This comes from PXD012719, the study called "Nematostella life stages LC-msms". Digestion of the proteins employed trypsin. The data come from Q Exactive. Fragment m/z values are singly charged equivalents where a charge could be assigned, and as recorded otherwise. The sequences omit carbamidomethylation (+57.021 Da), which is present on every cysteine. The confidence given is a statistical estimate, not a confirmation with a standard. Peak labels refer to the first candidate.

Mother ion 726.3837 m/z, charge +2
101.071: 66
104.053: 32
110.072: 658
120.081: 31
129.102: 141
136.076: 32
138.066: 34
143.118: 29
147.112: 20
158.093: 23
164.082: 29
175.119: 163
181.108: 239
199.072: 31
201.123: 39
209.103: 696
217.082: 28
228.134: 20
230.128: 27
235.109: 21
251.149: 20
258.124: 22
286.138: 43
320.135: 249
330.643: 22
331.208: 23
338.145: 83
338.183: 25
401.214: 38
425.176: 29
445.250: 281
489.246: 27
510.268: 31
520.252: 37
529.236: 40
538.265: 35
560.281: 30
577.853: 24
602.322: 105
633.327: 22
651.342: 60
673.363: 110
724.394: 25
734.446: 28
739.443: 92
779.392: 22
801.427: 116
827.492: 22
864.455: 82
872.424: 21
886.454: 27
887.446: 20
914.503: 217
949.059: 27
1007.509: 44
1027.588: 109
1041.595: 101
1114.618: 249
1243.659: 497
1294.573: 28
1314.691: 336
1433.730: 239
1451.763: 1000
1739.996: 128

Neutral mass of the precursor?
Mass (neutral) 1450.753 Da, computed as (m/z − 1.00728) × 2.

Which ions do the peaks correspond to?
* 175.119 = y1 +R
* 331.208 = y3 +GV
* 445.250 = y4 +N
* 560.281 = y5 +D
* 673.363 = y6 +L
* 801.427 = y7 +Q
* 401.214 = y7++
* 914.503 = y8 +L
* 1027.588 = y9 +L
* 1114.618 = y10 +S
* 1243.659 = y11 +E
* 1314.691 = y12 +A
* 209.103 = b2 +HA
* 338.145 = b3 +E
* 425.176 = b4 +S
* 538.265 = b5 +L
* 651.342 = b6 +L
* 779.392 = b7 +Q
* 1007.509 = b9 +LD
* 158.093 = y1-NH3
* 320.135 = b3-H2O
* 520.252 = b5-H2O
* 633.327 = b6-H2O
* 181.108 = a2
* 510.268 = a5
* 1451.763 = precursor
* 199.072 = internal ES-H2O
* 201.123 = internal SL
* 217.082 = internal ES
* 101.071 = imm. Q
* 110.072 = imm. H

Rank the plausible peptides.
HAESLLQLDNGVR - high, 99%